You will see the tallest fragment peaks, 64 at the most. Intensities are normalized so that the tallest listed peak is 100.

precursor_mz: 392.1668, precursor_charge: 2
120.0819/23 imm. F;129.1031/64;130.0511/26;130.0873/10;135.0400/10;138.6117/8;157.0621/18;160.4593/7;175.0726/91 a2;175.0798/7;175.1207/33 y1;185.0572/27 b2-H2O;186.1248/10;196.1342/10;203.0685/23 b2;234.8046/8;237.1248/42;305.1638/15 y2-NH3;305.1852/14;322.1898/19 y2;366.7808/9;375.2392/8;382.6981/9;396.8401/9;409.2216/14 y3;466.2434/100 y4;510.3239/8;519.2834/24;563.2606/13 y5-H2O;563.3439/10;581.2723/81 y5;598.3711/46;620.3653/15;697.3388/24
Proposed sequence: DSDGSFR (confidence 0.99)
Modifications: none
Molecular formula: C31H46N10O14
Calculated mass: 782.3195 Da
Mass error: -0.6 ppm
Backbone bonds with an ion: 5 of 6
From protein: Reticulocalbin-3 (LOC113501104, A0A7E5WB83)
Species: Trichoplusia ni
Order taken from the database: D1-S2

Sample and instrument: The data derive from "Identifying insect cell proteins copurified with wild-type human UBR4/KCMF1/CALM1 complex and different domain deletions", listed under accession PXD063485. The biological material was derived from Trichoplusia ni. Experimental condition: strain: High Five cells; material: purified recombinant human UBR4/KCMF1/CALM1 complex with copurified insect proteins; extract: HisTrap affinity and size-exclusion purification. Digested with trypsin. Spectra were acquired by HCD fragmentation; the instrument was Orbitrap Exploris 480.